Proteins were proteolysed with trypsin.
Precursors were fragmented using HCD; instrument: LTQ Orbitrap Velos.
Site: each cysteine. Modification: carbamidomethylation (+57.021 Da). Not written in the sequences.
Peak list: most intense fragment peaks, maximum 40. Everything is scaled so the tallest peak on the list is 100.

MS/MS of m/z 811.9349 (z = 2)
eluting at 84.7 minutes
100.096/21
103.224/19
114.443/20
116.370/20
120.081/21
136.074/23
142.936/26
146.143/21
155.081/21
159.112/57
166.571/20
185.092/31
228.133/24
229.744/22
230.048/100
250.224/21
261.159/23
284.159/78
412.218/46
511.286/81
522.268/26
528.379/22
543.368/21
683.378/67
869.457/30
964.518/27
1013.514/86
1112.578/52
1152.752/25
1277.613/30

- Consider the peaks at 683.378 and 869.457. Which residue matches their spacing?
  gap=186.079; residue=tryptophan (W); residue mass=186.079

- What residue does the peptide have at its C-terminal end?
  Residue: arginine (R).

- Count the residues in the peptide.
  15 residues long.

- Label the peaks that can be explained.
  1013.51 y9; 511.29 b5; 284.16 b3; 683.38 y6; 1112.58 y10; 412.22 b4; 185.09 b2; 869.46 y7; 228.13 internal VQ

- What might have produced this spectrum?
  1. [Acetyl]-AAVQVVGSWPSVQPR, secure, 99%

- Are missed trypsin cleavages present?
  Missed sites: 0.

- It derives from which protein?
  HEAT repeat-containing protein 6 (HEATR6, Q6AI08), residues 2 to 16.